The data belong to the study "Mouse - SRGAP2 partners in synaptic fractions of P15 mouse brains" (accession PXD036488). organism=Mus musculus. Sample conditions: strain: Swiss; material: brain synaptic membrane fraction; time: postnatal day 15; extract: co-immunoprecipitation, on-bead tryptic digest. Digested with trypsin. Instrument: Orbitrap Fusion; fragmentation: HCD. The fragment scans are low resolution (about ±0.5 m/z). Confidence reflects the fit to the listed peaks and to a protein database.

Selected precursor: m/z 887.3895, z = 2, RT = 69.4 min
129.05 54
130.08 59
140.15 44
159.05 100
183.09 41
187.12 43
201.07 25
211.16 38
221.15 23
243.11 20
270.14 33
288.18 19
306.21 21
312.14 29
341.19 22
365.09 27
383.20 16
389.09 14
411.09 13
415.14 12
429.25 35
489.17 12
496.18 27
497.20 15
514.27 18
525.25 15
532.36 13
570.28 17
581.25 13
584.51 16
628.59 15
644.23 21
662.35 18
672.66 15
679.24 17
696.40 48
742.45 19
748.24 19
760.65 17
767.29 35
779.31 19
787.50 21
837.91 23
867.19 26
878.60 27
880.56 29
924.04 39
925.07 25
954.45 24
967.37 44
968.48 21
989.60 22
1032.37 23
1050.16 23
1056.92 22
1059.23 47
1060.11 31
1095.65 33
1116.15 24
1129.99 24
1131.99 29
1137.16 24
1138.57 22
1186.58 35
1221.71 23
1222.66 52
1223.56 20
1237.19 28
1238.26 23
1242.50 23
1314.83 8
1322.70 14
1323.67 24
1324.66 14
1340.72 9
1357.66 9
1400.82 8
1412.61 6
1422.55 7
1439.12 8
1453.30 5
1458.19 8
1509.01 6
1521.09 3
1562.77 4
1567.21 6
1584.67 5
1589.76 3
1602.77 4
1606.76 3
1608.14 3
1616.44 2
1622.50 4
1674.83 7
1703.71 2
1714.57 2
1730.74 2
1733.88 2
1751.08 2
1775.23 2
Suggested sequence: ATDEDM[+15.9949]QSLASLMSMK
Assignment confidence: 99%
Not ruled out: -
Modified residues: oxidation on M6
Formula: C70H120N18O29S3
Precursor mass error: +0.8 ppm
Explained intensity: 28%
Cleavages seen: 10 of 15
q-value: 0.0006
Neutral mass: 1772.764 Da
Peak annotations: 130.08 is y1-NH3; 129.05 is y1-H2O; 696.40 is y6; 967.37 is y9; 767.29 is y7; 270.14 is b3-H2O; 1095.65 is y10; 880.56 is y8; 496.18 is y4; 365.09 is y3; 878.60 is parent-H2O 2+; 1242.50 is y11; 968.48 is y9 isotope; 288.18 is b3; 779.31 is a7; 514.27 is b5-H2O; 679.24 is b6; 389.09 is a4; 532.36 is b5; 1357.66 is y12; 1584.67 is y14-NH3